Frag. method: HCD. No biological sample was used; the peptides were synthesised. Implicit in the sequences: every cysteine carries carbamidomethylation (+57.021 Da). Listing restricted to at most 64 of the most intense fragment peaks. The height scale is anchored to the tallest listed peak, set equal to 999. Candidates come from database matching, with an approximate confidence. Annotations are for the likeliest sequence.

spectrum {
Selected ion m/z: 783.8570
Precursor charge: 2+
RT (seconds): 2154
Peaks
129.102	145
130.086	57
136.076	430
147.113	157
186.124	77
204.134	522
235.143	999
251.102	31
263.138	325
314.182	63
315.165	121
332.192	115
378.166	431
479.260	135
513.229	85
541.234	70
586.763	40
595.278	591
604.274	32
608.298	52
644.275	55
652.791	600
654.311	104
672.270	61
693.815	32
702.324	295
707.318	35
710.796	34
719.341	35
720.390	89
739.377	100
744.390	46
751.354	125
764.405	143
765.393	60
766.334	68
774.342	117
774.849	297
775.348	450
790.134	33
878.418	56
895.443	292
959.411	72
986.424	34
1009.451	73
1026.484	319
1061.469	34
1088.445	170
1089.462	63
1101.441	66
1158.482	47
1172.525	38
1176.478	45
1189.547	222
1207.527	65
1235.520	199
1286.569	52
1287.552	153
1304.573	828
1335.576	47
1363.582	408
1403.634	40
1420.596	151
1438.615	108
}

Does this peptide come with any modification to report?
Negative.

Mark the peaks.
129.102 is y1-H2O | 130.086 is y1-NH3 | 136.076 is Imm-Y | 147.113 is y1 | 186.124 is y2-H2O | 204.134 is y2 | 235.143 is a2 | 263.138 is b2 | 314.182 is y3-H2O | 315.165 is y3-NH3 | 332.192 is y3 | 378.166 is b3 | 479.260 is y4 | 541.234 is b4 | 586.763 is y9-NH3(2+) | 595.278 is y9(2+) | 608.298 is y5 | 644.275 is y10-NH3(2+) | 652.791 is y10(2+) | 672.270 is b5 | 693.815 is y11-NH3(2+) | 702.324 is y11(2+) | 764.405 is y6 | 774.849 is parent-H2O(2+) | 775.348 is parent-NH3(2+) | 878.418 is y7-NH3 | 895.443 is y7 | 959.411 is b7 | 1009.451 is y8-NH3 | 1026.484 is y8 | 1088.445 is b8 | 1172.525 is y9-NH3 | 1189.547 is y9 | 1207.527 is a9 | 1235.520 is b9 | 1286.569 is y10-H2O | 1287.552 is y10-NH3 | 1304.573 is y10 | 1335.576 is a10 | 1363.582 is b10 | 1403.634 is y11 | 1420.596 is b11

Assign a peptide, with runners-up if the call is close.
YVDYMMREFQGK [99%]

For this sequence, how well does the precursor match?
Calculated m/z: 783.8576; error: -0.8 ppm.

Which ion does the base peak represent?
The annotation at m/z 235.143 is a2, which stands for the first 2 residues (YV), charge 1+, minus CO.

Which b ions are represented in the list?
b2, b3, b4, b5, b7, b8, b9, b10 and b11.